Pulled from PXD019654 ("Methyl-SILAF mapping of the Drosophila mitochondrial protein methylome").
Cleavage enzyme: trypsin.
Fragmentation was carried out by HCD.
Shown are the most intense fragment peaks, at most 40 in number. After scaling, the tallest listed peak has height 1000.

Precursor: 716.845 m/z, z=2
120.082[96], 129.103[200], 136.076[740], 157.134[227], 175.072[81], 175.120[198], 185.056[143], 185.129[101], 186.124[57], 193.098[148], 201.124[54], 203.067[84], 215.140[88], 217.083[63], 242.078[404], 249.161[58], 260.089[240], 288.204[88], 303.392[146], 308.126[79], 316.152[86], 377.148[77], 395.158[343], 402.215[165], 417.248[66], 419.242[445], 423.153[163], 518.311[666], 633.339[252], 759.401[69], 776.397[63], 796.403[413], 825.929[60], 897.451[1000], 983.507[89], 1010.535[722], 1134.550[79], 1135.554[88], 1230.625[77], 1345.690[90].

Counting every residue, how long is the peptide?
Its length is 12 residues.

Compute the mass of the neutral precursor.
1431.675 Da, calculated as (m/z − 1.00728) × 2.

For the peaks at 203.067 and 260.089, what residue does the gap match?
A residue mass of 57.021, that of glycine (G), matches the observed gap of 57.022.

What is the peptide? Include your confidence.
DSGYLTYDVPFR (prob. 99%)

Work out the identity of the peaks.
897.451 y7; 136.076 imm(Y); 1010.535 y8; 518.311 y4; 419.242 y3; 796.403 y6; 242.078 b3-H2O; 395.158 a4; 633.339 y5; 260.089 b3; 175.120 y1; 402.215 y3-NH3; 423.153 b4; 185.056 b2-H2O; 120.082 imm(F); 215.140 int LT; 203.067 b2; 175.072 a2; 308.126 int SGY; 1230.625 y10

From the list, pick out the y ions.
y1, y3, y4, y5, y6, y7, y8 and y10.

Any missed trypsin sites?
The peptide contains none.

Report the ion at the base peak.
What appears at m/z 897.451 is y7, namely the last 7 residues (TYDVPFR), charge 1+.

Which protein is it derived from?
Small ribosomal subunit protein mS40 (mRpS18B, Q9VIN9), residues 177 to 188.